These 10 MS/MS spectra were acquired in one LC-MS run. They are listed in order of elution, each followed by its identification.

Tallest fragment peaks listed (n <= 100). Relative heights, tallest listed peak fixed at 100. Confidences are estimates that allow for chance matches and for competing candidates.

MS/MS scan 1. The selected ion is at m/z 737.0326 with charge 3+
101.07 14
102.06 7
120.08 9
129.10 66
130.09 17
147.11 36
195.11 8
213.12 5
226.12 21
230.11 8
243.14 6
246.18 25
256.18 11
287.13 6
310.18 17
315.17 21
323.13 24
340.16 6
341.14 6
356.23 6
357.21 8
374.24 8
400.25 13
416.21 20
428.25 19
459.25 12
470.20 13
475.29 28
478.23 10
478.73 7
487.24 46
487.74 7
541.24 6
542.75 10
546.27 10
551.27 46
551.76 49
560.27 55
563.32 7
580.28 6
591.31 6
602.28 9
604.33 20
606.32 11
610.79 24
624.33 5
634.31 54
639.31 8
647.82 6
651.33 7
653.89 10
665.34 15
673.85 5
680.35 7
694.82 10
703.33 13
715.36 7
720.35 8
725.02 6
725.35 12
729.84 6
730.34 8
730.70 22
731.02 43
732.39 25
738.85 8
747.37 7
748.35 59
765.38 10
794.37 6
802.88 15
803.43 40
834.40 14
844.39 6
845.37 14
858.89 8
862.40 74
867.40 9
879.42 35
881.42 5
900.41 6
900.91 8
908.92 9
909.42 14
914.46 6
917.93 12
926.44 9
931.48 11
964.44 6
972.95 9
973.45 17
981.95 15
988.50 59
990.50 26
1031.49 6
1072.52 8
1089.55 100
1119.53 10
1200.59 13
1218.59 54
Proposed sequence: RVC(cam)AFNNKETGQAQETQVK at M+1 - 0.99
Peak assignments: 101.07 [Imm-Q]; 102.06 [Imm-E]; 120.08 [b2-NH3²⁺]; 129.10 [y1-H2O]; 130.09 [y1-NH3]; 147.11 [y1]; 230.11 [TQ internal]; 243.14 [NK internal]; 246.18 [y2]; 256.18 [b2]; 287.13 [TGQ internal]; 356.23 [y3-H2O]; 357.21 [y3-NH3]; 374.24 [y3]; 416.21 [b3]; 459.25 [a4]; 475.29 [y4]; 487.24 [b4]; 551.27 [b9-H2O²⁺]; 551.76 [b9-NH3²⁺]; 560.27 [b9²⁺]; 602.28 [b10-NH3²⁺]; 604.33 [y5]; 606.32 [a5]; 610.79 [b10²⁺]; 634.31 [b5]; 639.31 [b11²⁺]; 665.34 [y12-NH3²⁺]; 673.85 [y12²⁺]; 694.82 [b12-NH3²⁺]; 703.33 [b12²⁺]; 715.36 [y6-NH3]; 729.84 [b13-H2O²⁺]; 730.34 [b6-H2O]; 730.70 [precursor-H2O³⁺]; 731.02 [precursor-NH3³⁺]; 732.39 [y6]; 738.85 [b13²⁺]; 748.35 [b6]; 794.37 [b14-NH3²⁺]; 802.88 [b14²⁺]; 803.43 [y7]; 834.40 [a7]; 844.39 [b7-H2O]; 845.37 [b7-NH3]; 858.89 [b15-NH3²⁺]; 862.40 [b7]; 867.40 [b15²⁺]; 908.92 [b16-H2O²⁺]; 909.42 [b16-NH3²⁺]; 914.46 [y8-NH3]; 917.93 [b16²⁺]; 931.48 [y8]; 972.95 [b17-H2O²⁺]; 973.45 [b17-H2O²⁺ 13C]; 981.95 [b17²⁺]; 988.50 [y9]; 990.50 [b8]; 1031.49 [b18²⁺]; 1072.52 [y10-NH3]; 1089.55 [y10]; 1119.53 [b9]; 1200.59 [y11-H2O]; 1218.59 [y11]

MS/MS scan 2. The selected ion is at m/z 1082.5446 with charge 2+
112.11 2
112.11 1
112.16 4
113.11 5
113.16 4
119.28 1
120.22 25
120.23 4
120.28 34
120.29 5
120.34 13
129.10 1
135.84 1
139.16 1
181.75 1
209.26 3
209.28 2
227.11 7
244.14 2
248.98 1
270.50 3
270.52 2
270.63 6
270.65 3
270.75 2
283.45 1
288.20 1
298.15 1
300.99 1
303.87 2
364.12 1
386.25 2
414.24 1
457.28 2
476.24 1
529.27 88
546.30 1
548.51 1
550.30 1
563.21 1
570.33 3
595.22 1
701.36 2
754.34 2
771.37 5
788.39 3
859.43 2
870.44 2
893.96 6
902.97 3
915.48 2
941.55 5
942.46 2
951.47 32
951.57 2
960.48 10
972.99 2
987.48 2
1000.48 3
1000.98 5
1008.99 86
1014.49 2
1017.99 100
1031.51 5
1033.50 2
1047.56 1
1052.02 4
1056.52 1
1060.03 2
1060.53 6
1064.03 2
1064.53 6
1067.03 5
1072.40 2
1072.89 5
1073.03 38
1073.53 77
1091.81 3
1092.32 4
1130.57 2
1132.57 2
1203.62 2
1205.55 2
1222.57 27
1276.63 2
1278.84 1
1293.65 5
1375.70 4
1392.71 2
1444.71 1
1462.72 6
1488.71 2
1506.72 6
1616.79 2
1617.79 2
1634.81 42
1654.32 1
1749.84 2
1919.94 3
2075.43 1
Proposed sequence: SRAVDNQVYVATASPARDDK at M+1 - 0.99
Peak assignments: 129.10 [y1-H2O]; 227.11 [b2-NH3]; 244.14 [b2]; 298.15 [b3-NH3]; 386.25 [a4]; 414.24 [b4]; 529.27 [b5]; 701.36 [y6]; 754.34 [b7-NH3]; 771.37 [b7]; 788.39 [y7]; 859.43 [y8]; 870.44 [b8]; 893.96 [b17²⁺]; 942.46 [y9-H2O]; 951.47 [b18²⁺]; 960.48 [y9]; 1000.48 [b19-NH3²⁺]; 1000.98 [b19-NH3²⁺ 13C]; 1008.99 [b19²⁺]; 1014.49 [y10-NH3]; 1031.51 [y10]; 1033.50 [b9]; 1073.03 [precursor-H2O²⁺]; 1073.53 [precursor-NH3²⁺]; 1130.57 [y11]; 1132.57 [b10]; 1203.62 [b11]; 1293.65 [y12]; 1375.70 [b13]; 1392.71 [y13]; 1444.71 [b14-H2O]; 1462.72 [b14]; 1616.79 [y15-H2O]; 1617.79 [y15-NH3]; 1634.81 [y15]; 1749.84 [y16]; 1919.94 [y18]

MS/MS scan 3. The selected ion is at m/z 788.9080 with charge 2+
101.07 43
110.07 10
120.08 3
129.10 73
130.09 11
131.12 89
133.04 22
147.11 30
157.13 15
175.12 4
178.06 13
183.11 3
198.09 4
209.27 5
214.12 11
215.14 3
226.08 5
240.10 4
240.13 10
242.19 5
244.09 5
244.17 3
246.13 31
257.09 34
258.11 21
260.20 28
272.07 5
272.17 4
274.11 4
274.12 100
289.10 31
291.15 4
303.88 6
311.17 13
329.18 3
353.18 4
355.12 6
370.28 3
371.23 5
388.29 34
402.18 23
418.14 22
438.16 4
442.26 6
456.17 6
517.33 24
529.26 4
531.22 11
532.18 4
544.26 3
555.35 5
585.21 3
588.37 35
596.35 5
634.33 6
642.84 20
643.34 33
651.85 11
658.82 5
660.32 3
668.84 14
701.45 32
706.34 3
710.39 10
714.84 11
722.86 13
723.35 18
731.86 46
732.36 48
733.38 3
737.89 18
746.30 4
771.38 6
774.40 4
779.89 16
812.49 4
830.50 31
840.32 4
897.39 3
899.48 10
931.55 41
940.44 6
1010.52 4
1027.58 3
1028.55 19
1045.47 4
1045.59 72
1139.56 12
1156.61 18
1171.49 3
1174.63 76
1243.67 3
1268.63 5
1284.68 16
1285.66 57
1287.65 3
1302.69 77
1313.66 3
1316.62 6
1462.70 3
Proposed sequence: LC(cam)QENTELAEKLK at M+1 - 0.99
Peak assignments: 101.07 [Imm-Q]; 129.10 [y1-H2O]; 130.09 [y1-NH3]; 133.04 [Imm-C(cam)]; 147.11 [y1]; 226.08 [EN-H2O internal]; 240.10 [QE-H2O internal]; 242.19 [y2-H2O]; 244.09 [EN internal]; 246.13 [a2]; 258.11 [QE internal]; 260.20 [y2]; 274.12 [b2]; 289.10 [C(cam)Q internal]; 311.17 [AEK-H2O internal]; 329.18 [AEK internal]; 371.23 [EKL internal]; 388.29 [y3]; 402.18 [b3]; 418.14 [C(cam)QE internal]; 442.26 [LAEK internal]; 517.33 [y4]; 531.22 [b4]; 532.18 [C(cam)QEN internal]; 588.37 [y5]; 642.84 [y11-H2O²⁺]; 643.34 [y11-NH3²⁺]; 651.85 [y11²⁺]; 701.45 [y6]; 706.34 [b12-H2O²⁺]; 722.86 [y12-H2O²⁺]; 723.35 [y12-NH3²⁺]; 731.86 [y12²⁺]; 732.36 [y12²⁺ 13C]; 779.89 [precursor-NH3²⁺]; 812.49 [y7-H2O]; 830.50 [y7]; 931.55 [y8]; 1027.58 [y9-H2O]; 1045.59 [y9]; 1171.49 [b10-NH3]; 1174.63 [y10]; 1284.68 [y11-H2O]; 1285.66 [y11-NH3]; 1302.69 [y11]; 1316.62 [b11]

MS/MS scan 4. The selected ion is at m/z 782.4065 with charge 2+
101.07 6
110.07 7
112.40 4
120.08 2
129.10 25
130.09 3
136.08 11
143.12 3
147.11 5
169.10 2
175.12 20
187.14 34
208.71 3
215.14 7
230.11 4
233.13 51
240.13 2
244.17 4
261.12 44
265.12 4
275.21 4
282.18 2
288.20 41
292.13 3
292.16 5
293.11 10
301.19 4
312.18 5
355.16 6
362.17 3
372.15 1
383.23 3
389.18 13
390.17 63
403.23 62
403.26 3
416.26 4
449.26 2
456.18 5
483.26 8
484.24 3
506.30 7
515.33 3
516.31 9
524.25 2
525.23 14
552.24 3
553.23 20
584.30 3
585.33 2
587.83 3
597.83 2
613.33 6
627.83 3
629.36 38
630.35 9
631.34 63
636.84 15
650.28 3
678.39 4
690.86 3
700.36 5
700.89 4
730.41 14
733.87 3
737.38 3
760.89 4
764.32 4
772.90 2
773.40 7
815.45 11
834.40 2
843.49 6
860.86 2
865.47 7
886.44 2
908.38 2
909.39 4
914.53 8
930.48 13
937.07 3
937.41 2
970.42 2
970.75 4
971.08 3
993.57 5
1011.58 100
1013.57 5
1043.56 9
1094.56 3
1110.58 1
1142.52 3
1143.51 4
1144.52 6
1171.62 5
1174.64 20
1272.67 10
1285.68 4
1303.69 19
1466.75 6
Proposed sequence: PYQ(deam)YPALTPEQKK - 0.99
Peak assignments: 101.07 [Imm-Q]; 129.10 [y1-H2O]; 130.09 [y1-NH3]; 136.08 [Imm-Y]; 147.11 [y1]; 169.10 [PA internal]; 187.14 [LT-CO internal]; 215.14 [LT internal]; 233.13 [a2]; 261.12 [b2]; 265.12 [YQ(deam)-CO internal]; 275.21 [y2]; 282.18 [PAL internal]; 293.11 [YQ(deam) internal]; 355.16 [PEQ internal]; 362.17 [a3]; 372.15 [b3-H2O]; 383.23 [PALT internal]; 390.17 [b3]; 403.26 [y3]; 449.26 [y8-NH3²⁺]; 456.18 [YQ(deam)Y internal]; 483.26 [PEQK internal]; 506.30 [y9²⁺]; 525.23 [a4]; 553.23 [b4]; 587.83 [y10²⁺]; 629.36 [y5]; 650.28 [b5]; 730.41 [y6]; 773.40 [precursor-H2O²⁺]; 834.40 [b7]; 843.49 [y7]; 914.53 [y8]; 993.57 [y9-H2O]; 1011.58 [y9]; 1144.52 [b10-NH3]; 1174.64 [y10]; 1285.68 [y11-H2O]; 1303.69 [y11]; 1466.75 [y12]

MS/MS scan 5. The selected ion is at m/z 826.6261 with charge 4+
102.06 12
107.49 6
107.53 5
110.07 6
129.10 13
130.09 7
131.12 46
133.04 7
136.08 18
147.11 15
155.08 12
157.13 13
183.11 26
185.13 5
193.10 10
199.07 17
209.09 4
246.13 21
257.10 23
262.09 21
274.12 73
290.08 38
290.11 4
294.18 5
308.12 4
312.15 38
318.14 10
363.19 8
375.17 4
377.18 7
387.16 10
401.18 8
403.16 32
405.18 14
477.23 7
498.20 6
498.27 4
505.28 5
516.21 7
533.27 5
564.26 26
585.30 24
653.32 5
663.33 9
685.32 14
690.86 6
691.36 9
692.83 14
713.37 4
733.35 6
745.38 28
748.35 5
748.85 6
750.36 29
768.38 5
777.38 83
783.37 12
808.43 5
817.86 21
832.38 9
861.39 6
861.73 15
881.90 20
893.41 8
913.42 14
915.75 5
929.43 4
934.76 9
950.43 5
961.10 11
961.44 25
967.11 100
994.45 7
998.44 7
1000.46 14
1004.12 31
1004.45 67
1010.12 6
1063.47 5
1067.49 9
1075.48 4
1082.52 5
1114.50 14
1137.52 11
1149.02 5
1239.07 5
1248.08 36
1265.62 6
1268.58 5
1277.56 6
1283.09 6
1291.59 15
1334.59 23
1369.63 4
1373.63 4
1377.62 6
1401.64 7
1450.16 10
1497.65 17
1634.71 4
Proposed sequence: IC(cam)EPGYSPTYKQDKHYGYNSYSVSNSEK at M+2 - 0.99
Peak assignments: 102.06 [Imm-E]; 110.07 [Imm-H]; 129.10 [y1-H2O]; 130.09 [y1-NH3]; 133.04 [Imm-C(cam)]; 136.08 [Imm-Y]; 147.11 [y1]; 155.08 [PG internal]; 246.13 [a2]; 262.09 [C(cam)E-CO internal]; 274.12 [b2]; 290.08 [C(cam)E internal]; 308.12 [GYS internal]; 318.14 [PGY internal]; 363.19 [y3]; 375.17 [a3]; 403.16 [b3]; 405.18 [PGYS internal]; 477.23 [y4]; 498.20 [YGYN internal]; 564.26 [y5]; 663.33 [y6]; 733.35 [PTYKQD internal]; 750.36 [y7]; 817.86 [y14²⁺]; 832.38 [y21³⁺]; 881.90 [y15²⁺]; 913.42 [y8]; 915.75 [y23³⁺]; 934.76 [y24³⁺]; 967.11 [y25³⁺]; 994.45 [y17-H2O²⁺]; 1000.46 [y9]; 1004.45 [b17-NH3²⁺]; 1010.12 [y26³⁺]; 1063.47 [y27³⁺]; 1067.49 [y18²⁺]; 1114.50 [y10]; 1149.02 [y19²⁺]; 1239.07 [y21-H2O²⁺]; 1248.08 [y21²⁺]; 1277.56 [y11]; 1283.09 [y22-NH3²⁺]; 1291.59 [y22²⁺]; 1334.59 [y12]; 1401.64 [y24²⁺]; 1450.16 [y25²⁺]; 1497.65 [y13]; 1634.71 [y14]

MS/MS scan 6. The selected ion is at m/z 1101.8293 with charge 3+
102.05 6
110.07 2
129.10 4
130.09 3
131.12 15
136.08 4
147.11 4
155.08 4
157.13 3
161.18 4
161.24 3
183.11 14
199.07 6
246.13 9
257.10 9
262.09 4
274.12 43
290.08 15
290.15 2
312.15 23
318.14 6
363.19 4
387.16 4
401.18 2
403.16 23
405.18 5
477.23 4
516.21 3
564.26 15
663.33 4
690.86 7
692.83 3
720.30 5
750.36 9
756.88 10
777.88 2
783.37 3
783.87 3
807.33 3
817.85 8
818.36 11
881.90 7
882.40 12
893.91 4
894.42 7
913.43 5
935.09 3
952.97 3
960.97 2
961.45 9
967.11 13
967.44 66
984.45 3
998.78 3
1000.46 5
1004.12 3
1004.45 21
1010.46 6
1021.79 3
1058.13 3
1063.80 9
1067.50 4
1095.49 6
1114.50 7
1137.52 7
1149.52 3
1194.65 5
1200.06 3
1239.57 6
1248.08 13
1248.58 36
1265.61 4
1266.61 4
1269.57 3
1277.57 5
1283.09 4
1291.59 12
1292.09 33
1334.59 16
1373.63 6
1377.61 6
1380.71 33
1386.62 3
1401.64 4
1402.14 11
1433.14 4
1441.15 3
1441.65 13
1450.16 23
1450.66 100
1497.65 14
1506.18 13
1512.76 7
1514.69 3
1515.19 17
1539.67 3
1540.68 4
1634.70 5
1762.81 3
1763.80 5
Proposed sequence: IC(cam)EPGYSPTYKQDKHYGYNSYSVSNSEK at M+2 - 0.98
Peak assignments: 102.05 [Imm-E]; 110.07 [Imm-H]; 129.10 [y1-H2O]; 130.09 [y1-NH3]; 136.08 [Imm-Y]; 147.11 [y1]; 246.13 [a2]; 274.12 [b2]; 318.14 [PGY internal]; 363.19 [y3]; 403.16 [b3]; 405.18 [PGYS internal]; 477.23 [y4]; 564.26 [y5]; 663.33 [y6]; 720.30 [b6]; 750.36 [y7]; 807.33 [b7]; 817.85 [y14²⁺]; 818.36 [y14²⁺ 13C]; 881.90 [y15²⁺]; 882.40 [y15²⁺ 13C]; 893.91 [b15-H2O²⁺]; 894.42 [b15-H2O²⁺ 13C]; 913.43 [y8]; 967.11 [y25³⁺]; 967.44 [y25³⁺ 13C]; 984.45 [b16²⁺]; 1000.46 [y9]; 1004.45 [b17-NH3²⁺]; 1067.50 [y18²⁺]; 1095.49 [precursor-NH3³⁺]; 1114.50 [y10]; 1239.57 [y21-NH3²⁺]; 1248.08 [y21²⁺]; 1248.58 [y21²⁺ 13C]; 1277.57 [y11]; 1283.09 [y22-NH3²⁺]; 1291.59 [y22²⁺]; 1292.09 [y22²⁺ 13C]; 1334.59 [y12]; 1401.64 [y24²⁺]; 1402.14 [y24²⁺ 13C]; 1441.15 [y25-H2O²⁺]; 1441.65 [y25-NH3²⁺]; 1450.16 [y25²⁺]; 1450.66 [y25²⁺ 13C]; 1497.65 [y13]; 1506.18 [y26-NH3²⁺]; 1514.69 [y26²⁺]; 1515.19 [y26²⁺ 13C]; 1539.67 [b13]; 1540.68 [b13 13C]; 1634.70 [y14]; 1762.81 [y15]; 1763.80 [y15 13C]

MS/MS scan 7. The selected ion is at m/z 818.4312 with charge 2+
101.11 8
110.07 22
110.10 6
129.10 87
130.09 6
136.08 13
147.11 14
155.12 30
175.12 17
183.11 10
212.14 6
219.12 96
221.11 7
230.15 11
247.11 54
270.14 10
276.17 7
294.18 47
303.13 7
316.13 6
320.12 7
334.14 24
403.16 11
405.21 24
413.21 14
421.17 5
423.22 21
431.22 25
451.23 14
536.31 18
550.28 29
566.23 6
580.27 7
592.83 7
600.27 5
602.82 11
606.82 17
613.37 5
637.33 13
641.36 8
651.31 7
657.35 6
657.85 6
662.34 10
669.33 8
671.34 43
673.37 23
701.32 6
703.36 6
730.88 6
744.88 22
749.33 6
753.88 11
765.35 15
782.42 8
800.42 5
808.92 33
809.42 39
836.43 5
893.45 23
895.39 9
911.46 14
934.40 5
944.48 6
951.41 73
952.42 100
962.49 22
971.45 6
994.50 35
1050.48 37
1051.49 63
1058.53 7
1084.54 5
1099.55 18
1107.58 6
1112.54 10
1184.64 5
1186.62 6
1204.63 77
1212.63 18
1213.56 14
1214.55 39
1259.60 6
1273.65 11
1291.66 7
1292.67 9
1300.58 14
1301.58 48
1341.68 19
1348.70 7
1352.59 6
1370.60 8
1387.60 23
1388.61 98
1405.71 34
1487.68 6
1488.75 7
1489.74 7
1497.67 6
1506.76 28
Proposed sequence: KTGGSPITGYHLEFK at M+1 - 0.99
Peak assignments: 101.11 [a1]; 110.07 [Imm-H]; 129.10 [y1-H2O]; 130.09 [y1-NH3]; 136.08 [Imm-Y]; 147.11 [y1]; 212.14 [b2-H2O]; 230.15 [b2]; 270.14 [b3-NH3]; 276.17 [y2-H2O]; 294.18 [y2]; 303.13 [TGGS internal]; 405.21 [y3-H2O]; 413.21 [b5-H2O]; 423.22 [y3]; 431.22 [b5]; 536.31 [y4]; 550.28 [b11²⁺]; 602.82 [y10²⁺]; 606.82 [b12²⁺]; 613.37 [a7]; 637.33 [y11-H2O²⁺]; 641.36 [b7]; 662.34 [b13-H2O²⁺]; 669.33 [PITGYH internal]; 671.34 [b13²⁺]; 673.37 [y5]; 703.36 [y13²⁺]; 744.88 [b14²⁺]; 753.88 [y14²⁺]; 808.92 [precursor-H2O²⁺]; 809.42 [precursor-H2O²⁺ 13C]; 836.43 [y6]; 893.45 [y7]; 944.48 [b10-H2O]; 962.49 [b10]; 994.50 [y8]; 1099.55 [b11]; 1107.58 [y9]; 1184.64 [a12]; 1186.62 [y10-H2O]; 1204.63 [y10]; 1212.63 [b12]; 1273.65 [y11-H2O]; 1291.66 [y11]; 1292.67 [y11 13C]; 1341.68 [b13]; 1348.70 [y12]; 1405.71 [y13]; 1488.75 [b14]; 1489.74 [y14-NH3]; 1506.76 [y14]

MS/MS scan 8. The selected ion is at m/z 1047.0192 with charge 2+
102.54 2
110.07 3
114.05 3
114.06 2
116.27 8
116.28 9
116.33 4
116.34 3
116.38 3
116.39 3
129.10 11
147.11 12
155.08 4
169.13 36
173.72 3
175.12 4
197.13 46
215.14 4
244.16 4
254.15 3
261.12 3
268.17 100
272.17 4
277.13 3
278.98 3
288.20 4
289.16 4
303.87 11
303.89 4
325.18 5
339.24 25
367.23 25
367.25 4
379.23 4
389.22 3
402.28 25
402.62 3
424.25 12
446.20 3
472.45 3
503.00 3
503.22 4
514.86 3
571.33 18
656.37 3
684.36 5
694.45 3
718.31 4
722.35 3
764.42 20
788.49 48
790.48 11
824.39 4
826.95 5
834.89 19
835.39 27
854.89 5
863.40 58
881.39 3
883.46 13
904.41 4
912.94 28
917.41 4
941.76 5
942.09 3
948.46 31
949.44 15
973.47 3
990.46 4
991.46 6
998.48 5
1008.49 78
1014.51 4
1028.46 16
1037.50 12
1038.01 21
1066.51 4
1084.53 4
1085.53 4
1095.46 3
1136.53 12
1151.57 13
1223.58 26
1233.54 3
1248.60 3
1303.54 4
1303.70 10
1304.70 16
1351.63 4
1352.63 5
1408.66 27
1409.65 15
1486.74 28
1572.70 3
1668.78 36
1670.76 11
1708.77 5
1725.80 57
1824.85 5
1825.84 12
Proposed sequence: PVAVGPYGQSQPSC(cam)FDRVK at M+1 - 0.99
Peak assignments: 129.10 [y1-H2O]; 147.11 [y1]; 155.08 [GP internal]; 169.13 [a2]; 197.13 [b2]; 254.15 [VGP internal]; 261.12 [PY internal]; 268.17 [b3]; 325.18 [AVGP internal]; 339.24 [a4]; 367.23 [b4]; 402.28 [y3]; 424.25 [b5]; 684.36 [b7]; 824.39 [y6]; 834.89 [y14²⁺]; 835.39 [y14²⁺ 13C]; 854.89 [y15-NH3²⁺]; 863.40 [y15²⁺]; 904.41 [y16-NH3²⁺]; 912.94 [y16²⁺]; 948.46 [y17²⁺]; 973.47 [b18²⁺]; 991.46 [y8-NH3]; 1008.49 [y8]; 1037.50 [precursor-H2O²⁺]; 1038.01 [precursor-NH3²⁺]; 1084.53 [b11]; 1085.53 [b11 13C]; 1136.53 [y9]; 1223.58 [y10]; 1351.63 [y11]; 1352.63 [y11 13C]; 1408.66 [y12]; 1668.78 [y14]; 1708.77 [y15-NH3]; 1725.80 [y15]; 1824.85 [y16]; 1825.84 [y16 13C]

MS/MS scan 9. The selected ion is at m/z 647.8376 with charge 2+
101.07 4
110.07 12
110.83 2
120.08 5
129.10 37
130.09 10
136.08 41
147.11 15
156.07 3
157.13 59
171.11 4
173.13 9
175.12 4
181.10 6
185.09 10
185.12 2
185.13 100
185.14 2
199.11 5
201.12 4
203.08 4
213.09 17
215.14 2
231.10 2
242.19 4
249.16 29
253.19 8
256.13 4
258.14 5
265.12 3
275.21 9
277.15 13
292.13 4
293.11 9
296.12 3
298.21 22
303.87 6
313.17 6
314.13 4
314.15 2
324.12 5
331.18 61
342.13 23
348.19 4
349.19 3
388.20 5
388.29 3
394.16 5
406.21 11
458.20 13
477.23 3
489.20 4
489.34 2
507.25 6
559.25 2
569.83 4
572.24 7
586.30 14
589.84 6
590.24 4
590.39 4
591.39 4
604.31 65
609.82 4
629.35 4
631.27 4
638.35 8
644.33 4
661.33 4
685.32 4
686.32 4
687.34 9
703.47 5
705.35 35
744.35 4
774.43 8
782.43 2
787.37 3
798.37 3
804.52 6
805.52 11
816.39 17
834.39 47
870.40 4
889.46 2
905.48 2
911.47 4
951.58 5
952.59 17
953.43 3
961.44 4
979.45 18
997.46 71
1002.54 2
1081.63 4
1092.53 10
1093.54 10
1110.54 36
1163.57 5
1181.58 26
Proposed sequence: IALYETPTGW(ox)K - 0.90
Peak assignments: 129.10 [y1-H2O]; 130.09 [y1-NH3]; 136.08 [Imm-Y]; 147.11 [y1]; 157.13 [a2]; 171.11 [TP-CO internal]; 181.10 [TP-H2O internal]; 185.13 [b2]; 199.11 [TP internal]; 213.09 [ET-H2O internal]; 231.10 [ET internal]; 249.16 [LY-CO internal]; 256.13 [PTG internal]; 265.12 [YE-CO internal]; 277.15 [LY internal]; 293.11 [YE internal]; 298.21 [b3]; 331.18 [y2-H2O]; 348.19 [ALY internal]; 349.19 [y2]; 388.20 [y3-H2O]; 394.16 [YET internal]; 406.21 [y3]; 458.20 [PTGW(ox) internal]; 477.23 [ALYE internal]; 507.25 [y4]; 586.30 [y5-H2O]; 604.31 [y5]; 687.34 [y6-H2O]; 705.35 [y6]; 816.39 [y7-H2O]; 834.39 [y7]; 889.46 [b8]; 979.45 [y8-H2O]; 997.46 [y8]; 1092.53 [y9-H2O]; 1093.54 [y9-H2O 13C]; 1110.54 [y9]; 1163.57 [y10-H2O]; 1181.58 [y10]

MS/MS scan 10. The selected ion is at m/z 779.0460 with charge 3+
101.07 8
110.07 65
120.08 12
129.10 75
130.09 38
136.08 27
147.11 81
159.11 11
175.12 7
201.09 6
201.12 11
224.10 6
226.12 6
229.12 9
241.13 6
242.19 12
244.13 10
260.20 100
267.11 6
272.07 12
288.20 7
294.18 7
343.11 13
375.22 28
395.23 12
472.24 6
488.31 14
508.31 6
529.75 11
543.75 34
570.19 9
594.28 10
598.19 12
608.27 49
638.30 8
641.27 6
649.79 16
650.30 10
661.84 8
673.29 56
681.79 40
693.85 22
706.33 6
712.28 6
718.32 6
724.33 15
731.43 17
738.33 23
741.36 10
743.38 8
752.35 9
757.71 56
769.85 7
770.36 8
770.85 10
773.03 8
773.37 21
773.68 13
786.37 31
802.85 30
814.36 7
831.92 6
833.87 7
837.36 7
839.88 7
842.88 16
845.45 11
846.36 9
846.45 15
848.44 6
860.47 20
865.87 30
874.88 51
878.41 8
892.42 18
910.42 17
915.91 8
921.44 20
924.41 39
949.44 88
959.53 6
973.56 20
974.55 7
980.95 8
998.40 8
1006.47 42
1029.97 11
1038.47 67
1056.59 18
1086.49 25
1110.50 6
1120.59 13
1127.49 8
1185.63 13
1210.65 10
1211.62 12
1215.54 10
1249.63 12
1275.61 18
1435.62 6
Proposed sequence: TREGNDLYHEM(ox)IESGVIN(deam)LK - 0.99
Peak assignments: 110.07 [Imm-H]; 129.10 [y1-H2O]; 130.09 [y1-NH3]; 136.08 [Imm-Y]; 147.11 [y1]; 201.12 [DL-CO internal]; 226.12 [SGV-H2O internal]; 229.12 [DL internal]; 241.13 [b2-NH3]; 242.19 [y2-H2O]; 244.13 [SGV internal]; 260.20 [y2]; 267.11 [HE internal]; 375.22 [y3]; 488.31 [y4]; 543.75 [b9²⁺]; 608.27 [b10²⁺]; 673.29 [b6]; 681.79 [b11²⁺]; 693.85 [y12²⁺]; 731.43 [y7]; 738.33 [b12²⁺]; 757.71 [precursor-CH4SO³⁺]; 773.03 [precursor-H2O³⁺]; 773.37 [precursor-NH3³⁺]; 786.37 [b7]; 802.85 [b13²⁺]; 831.92 [y14²⁺]; 837.36 [b14-H2O²⁺]; 846.36 [b14²⁺]; 860.47 [y8]; 865.87 [b15-H2O²⁺]; 874.88 [b15²⁺]; 915.91 [b16-NH3²⁺]; 921.44 [a8]; 924.41 [b16²⁺]; 949.44 [b8]; 973.56 [y9]; 980.95 [b17²⁺]; 1038.47 [b18²⁺]; 1056.59 [y10-CH4SO]; 1086.49 [b9]; 1120.59 [y10]; 1185.63 [y11-CH4SO]; 1215.54 [b10]; 1249.63 [y11]

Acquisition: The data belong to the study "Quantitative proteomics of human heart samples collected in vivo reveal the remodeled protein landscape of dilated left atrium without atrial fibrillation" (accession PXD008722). The sample comes from Homo sapiens. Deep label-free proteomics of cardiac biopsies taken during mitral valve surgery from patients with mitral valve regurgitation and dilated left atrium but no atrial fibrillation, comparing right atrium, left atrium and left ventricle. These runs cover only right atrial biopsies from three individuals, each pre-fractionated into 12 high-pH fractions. Sample details: material: right atrium biopsy; clinical group: mitral valve regurgitation; fraction: 12. Digestion enzyme: trypsin. Fragmentation: HCD; instrument: Q Exactive.